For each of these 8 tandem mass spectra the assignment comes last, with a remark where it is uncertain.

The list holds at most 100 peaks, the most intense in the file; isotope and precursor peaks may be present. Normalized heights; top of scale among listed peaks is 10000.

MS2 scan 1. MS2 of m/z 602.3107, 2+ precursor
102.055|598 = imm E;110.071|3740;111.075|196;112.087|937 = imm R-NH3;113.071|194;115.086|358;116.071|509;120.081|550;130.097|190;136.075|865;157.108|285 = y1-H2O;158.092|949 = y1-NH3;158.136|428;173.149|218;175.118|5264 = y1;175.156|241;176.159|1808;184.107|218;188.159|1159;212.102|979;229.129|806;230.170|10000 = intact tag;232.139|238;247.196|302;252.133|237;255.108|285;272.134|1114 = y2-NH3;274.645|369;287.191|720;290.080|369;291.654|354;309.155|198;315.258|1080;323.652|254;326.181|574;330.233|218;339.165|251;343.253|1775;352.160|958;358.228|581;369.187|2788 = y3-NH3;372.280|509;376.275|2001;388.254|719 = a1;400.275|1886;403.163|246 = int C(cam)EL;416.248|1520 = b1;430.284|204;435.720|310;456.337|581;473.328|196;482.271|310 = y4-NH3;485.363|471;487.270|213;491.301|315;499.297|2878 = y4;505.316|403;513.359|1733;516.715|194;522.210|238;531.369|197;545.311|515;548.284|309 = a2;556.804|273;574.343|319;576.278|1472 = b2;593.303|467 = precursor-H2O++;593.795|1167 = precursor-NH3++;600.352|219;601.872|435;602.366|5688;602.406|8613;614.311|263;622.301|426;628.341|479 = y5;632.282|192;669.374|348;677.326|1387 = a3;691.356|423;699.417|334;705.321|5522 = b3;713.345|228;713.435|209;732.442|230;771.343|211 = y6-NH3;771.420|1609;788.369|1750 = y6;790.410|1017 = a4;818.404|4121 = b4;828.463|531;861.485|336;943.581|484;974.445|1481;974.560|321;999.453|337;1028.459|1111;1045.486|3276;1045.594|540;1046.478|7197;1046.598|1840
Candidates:
- (tmt)-WC(cam)ELPNR, 70%

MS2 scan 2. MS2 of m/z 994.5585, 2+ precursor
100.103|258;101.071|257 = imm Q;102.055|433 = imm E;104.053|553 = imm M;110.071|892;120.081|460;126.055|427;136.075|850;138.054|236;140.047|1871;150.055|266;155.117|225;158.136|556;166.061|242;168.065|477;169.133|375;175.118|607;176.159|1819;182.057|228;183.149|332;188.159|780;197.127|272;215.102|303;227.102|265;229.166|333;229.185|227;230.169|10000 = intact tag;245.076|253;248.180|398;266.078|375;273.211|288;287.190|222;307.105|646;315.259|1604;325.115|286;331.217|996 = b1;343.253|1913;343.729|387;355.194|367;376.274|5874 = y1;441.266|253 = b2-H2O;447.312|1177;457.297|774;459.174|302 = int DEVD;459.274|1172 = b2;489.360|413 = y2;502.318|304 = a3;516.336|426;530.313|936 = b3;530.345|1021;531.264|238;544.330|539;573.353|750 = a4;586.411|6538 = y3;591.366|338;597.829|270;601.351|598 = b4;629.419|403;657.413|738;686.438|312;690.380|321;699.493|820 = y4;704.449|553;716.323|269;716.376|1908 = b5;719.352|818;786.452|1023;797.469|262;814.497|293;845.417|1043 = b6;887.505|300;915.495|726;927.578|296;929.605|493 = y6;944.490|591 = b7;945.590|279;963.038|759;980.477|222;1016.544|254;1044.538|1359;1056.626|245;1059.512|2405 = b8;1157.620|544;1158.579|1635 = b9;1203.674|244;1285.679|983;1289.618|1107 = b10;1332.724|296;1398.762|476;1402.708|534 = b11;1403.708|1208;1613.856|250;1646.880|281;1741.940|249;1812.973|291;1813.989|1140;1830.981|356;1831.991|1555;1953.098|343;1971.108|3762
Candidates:
- (tmt)-TQAADEVDVMIPLK(tmt), 99%
Modifications: a TMT 6/10/11-plex tag on the N-terminus and a TMT 6/10/11-plex tag on K14; Mass error: -2.1 ppm; Order not fixed by the main ion series: none

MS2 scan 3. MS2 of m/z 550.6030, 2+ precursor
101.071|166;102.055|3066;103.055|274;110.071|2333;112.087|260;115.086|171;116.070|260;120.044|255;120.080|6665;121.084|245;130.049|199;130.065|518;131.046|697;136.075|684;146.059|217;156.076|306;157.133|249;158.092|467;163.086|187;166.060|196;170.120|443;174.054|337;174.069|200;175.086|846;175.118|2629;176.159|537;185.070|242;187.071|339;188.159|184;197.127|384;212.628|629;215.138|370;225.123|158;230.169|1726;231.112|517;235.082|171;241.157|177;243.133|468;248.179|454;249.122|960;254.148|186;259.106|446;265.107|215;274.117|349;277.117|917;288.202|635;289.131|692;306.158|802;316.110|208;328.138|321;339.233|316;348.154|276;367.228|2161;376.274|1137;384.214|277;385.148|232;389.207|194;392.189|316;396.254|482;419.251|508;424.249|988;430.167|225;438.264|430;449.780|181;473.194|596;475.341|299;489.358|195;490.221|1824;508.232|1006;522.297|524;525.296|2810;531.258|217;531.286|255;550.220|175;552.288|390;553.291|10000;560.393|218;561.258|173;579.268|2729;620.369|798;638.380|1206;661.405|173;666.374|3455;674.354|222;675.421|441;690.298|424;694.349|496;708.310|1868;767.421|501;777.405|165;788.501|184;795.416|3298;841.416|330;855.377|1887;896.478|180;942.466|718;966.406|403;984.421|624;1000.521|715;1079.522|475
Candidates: no confident match

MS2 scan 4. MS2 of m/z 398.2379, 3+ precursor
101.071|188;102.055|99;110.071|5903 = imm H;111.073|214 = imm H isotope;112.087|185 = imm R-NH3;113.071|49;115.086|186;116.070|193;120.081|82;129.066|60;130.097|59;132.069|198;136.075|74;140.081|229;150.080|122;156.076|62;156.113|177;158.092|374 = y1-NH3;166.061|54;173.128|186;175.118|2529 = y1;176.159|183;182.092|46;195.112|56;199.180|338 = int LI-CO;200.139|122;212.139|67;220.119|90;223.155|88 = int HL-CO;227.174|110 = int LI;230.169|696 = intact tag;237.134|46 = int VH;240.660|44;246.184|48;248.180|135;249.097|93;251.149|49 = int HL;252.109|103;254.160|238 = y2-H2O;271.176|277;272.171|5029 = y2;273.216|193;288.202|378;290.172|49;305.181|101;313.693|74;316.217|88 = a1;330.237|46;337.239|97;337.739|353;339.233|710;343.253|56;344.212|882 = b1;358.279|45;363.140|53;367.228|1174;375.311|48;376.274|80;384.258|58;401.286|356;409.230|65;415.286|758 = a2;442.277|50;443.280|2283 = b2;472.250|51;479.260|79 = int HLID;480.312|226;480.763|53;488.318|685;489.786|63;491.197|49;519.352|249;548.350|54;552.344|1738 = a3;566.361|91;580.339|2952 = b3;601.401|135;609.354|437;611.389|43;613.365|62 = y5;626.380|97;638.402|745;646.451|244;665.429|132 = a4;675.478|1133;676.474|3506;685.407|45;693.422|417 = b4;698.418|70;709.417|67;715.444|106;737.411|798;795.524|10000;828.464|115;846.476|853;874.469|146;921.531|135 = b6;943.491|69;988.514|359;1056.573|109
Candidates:
- (tmt)-NVHLIDPR, 80%

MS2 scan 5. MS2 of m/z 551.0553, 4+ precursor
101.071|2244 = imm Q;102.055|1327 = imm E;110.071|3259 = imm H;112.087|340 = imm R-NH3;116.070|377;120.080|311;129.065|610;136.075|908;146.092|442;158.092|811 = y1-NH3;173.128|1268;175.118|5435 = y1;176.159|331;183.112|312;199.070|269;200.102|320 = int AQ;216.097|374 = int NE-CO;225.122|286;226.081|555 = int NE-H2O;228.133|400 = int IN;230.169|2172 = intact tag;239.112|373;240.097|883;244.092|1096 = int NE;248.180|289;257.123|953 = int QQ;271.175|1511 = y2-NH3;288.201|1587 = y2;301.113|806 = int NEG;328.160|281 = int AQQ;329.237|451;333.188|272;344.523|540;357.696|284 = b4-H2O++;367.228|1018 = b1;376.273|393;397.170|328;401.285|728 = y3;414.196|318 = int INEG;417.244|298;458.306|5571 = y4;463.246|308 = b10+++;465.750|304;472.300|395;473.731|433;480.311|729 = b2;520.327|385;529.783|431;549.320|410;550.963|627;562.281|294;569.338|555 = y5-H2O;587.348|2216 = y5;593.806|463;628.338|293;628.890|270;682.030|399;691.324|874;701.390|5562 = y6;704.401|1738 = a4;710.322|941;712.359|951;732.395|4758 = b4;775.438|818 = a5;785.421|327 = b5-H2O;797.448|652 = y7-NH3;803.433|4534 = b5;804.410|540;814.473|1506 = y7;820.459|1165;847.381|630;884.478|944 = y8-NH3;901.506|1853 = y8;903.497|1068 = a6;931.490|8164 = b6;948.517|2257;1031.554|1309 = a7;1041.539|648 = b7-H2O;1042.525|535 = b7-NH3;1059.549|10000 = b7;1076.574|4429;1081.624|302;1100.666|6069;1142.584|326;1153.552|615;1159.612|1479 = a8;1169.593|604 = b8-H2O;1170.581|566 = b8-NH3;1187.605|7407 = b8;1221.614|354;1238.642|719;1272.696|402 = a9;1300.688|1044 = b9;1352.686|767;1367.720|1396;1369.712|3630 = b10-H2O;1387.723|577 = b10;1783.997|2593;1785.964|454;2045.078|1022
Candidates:
- (tmt)-HLDHAQQQLSINEGIIR, 99%
Modifications: a TMT 6/10/11-plex tag on the N-terminus; Mass error: +0.2 ppm; Order not fixed by the main ion series: D3-H4

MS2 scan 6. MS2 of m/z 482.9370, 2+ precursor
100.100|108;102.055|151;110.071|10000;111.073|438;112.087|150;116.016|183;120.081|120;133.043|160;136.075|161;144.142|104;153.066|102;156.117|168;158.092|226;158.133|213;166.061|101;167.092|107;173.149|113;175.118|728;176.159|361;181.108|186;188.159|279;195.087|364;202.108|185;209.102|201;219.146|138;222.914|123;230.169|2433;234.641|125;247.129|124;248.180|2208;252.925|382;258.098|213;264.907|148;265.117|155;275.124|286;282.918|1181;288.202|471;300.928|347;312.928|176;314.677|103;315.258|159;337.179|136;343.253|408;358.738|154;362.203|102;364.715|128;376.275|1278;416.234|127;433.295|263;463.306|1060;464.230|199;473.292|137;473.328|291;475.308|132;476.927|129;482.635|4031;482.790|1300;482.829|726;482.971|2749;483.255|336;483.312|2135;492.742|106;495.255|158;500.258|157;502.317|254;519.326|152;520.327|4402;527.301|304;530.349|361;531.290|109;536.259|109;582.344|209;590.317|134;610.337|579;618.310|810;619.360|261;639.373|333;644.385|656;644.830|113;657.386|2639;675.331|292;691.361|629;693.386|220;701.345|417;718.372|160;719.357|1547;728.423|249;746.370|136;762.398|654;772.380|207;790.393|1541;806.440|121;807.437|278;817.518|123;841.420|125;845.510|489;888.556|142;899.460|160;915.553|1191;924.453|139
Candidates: no reliable match

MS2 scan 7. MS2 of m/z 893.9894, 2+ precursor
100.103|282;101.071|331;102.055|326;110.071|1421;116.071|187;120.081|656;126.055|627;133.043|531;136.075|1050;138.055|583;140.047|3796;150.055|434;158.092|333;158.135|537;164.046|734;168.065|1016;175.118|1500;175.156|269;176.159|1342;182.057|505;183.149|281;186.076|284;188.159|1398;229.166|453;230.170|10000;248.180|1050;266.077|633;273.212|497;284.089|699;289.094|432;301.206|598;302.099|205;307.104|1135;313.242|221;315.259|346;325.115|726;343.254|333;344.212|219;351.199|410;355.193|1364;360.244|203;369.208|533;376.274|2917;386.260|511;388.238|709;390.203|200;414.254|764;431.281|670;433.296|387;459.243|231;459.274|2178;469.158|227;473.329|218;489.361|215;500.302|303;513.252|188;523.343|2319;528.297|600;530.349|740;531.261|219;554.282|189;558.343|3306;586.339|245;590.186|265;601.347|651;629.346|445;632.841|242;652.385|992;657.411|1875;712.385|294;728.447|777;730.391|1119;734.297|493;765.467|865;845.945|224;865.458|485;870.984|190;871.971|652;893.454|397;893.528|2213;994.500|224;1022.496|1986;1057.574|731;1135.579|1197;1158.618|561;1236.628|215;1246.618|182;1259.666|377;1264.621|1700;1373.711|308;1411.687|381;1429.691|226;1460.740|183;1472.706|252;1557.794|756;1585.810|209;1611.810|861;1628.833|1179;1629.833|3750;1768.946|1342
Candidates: no peptide assigned

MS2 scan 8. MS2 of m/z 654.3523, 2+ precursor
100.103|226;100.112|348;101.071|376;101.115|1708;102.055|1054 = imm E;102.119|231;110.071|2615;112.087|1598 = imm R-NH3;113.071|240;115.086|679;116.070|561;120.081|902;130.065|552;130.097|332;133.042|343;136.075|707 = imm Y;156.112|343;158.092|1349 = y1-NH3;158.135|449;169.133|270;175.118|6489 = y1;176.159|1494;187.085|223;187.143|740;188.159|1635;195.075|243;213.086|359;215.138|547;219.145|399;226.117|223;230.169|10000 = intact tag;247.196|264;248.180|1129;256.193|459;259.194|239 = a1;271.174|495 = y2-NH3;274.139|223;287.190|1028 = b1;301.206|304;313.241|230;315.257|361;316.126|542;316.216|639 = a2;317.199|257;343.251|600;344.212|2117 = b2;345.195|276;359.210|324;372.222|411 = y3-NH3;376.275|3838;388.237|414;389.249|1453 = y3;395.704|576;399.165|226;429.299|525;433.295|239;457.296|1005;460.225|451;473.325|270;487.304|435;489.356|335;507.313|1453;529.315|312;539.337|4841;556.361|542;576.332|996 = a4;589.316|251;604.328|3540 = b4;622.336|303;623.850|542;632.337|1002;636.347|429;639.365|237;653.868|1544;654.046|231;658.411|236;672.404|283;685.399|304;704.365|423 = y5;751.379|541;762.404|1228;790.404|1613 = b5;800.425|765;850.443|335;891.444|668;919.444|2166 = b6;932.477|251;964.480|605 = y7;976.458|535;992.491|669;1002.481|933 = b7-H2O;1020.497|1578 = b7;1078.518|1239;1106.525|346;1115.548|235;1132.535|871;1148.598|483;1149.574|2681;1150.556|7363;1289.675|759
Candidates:
- (tmt)-GGPYWETIR, 85%
Modifications: a TMT 6/10/11-plex tag on the N-terminus; Mass error: +2.1 ppm; Order not fixed by the main ion series: P3-Y4

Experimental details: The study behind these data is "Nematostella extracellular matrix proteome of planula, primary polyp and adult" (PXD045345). This sample is of Nematostella vectensis origin. Protease used: trypsin. MS/MS acquired on Q Exactive.